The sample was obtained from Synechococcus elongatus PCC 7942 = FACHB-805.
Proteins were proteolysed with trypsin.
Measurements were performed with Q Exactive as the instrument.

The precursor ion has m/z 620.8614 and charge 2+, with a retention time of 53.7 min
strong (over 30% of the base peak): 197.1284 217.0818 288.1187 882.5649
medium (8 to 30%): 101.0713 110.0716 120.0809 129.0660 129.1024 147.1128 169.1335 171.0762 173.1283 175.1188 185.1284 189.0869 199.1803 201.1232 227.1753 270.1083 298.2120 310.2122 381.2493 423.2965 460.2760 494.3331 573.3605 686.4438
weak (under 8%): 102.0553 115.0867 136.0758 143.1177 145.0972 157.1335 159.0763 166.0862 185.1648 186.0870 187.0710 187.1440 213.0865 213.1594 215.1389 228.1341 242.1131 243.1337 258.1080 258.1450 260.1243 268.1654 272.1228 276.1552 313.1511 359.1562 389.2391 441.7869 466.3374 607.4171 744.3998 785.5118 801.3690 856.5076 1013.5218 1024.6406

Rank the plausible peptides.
{"TDAAPVIIALEK": "near certain, 99%"}

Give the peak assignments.
Imm-E 102.0553 | y1-H2O 129.1024 | y1 147.1128 | int(IA-CO) 157.1335 | int(DA-CO) 159.0763 | int(PV-CO) 169.1335 | int(IA) 185.1284 | int(VI-CO) 185.1648 | int(DA) 187.0710 | a2 189.0869 | int(PV) 197.1284 | int(II-CO) 199.1803 | int(VI) 213.1594 | int(LE-CO) 215.1389 | b2 217.0818 | int(II) 227.1753 | int(LE) 243.1337 | int(DAA) 258.1080 | y2-H2O 258.1450 | a3 260.1243 | int(APV) 268.1654 | b3-H2O 270.1083 | y2 276.1552 | b3 288.1187 | int(IIA) 298.2120 | int(PVI) 310.2122 | b4 359.1562 | int(APVI) 381.2493 | y3 389.2391 | int(PVII) 423.2965 | y8 2+ 441.7869 | y4 460.2760 | int(PVIIA) 494.3331 | y5 573.3605 | int(PVIIAL) 607.4171 | y6 686.4438 | y7 785.5118 | y8 882.5649 | y10 1024.6406

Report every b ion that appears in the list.
b2, b3 and b4.